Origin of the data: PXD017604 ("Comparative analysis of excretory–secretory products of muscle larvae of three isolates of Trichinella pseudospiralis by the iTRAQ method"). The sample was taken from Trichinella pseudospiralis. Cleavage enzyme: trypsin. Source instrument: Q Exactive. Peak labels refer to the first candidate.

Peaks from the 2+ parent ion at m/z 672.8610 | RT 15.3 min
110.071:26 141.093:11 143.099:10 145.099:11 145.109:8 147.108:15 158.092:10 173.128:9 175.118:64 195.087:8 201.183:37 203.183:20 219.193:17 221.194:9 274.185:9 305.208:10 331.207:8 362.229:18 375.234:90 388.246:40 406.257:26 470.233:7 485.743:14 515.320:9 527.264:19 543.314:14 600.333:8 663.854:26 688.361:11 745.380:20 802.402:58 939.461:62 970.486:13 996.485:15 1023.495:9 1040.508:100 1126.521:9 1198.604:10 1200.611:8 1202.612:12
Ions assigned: immonium H = 110.071, y_1-17 = 158.092, y_1 = 175.118, internal HG = 195.087, y_2 = 274.185, y_3 = 375.234, b_1 = 406.257, y_9(2+) = 470.233, b_7(2+) = 485.743, a_2 = 515.320, b_8-18(2+) = 527.264, b_2 = 543.314, b_3 = 600.333, precursor-18(2+) = 663.854, y_6 = 688.361, y_7 = 745.380, y_8 = 802.402, y_9 = 939.461, b_7 = 970.486
Best candidate: [+304.2054]-THGGPTDTVR
Confidence in the match: confident, 99%
Modifications: an iTRAQ 8-plex tag on the N-terminus; Calculated monoisotopic mass: 1343.7100 Da; Precursor mass error: -1.9 ppm; Matched intensity: 56%; Bonds covered: 7 of 9; Protein match: Superoxide dismutase [Cu-Zn] (sod1, A0A0V1G1Y9); Organism: Trichinella pseudospiralis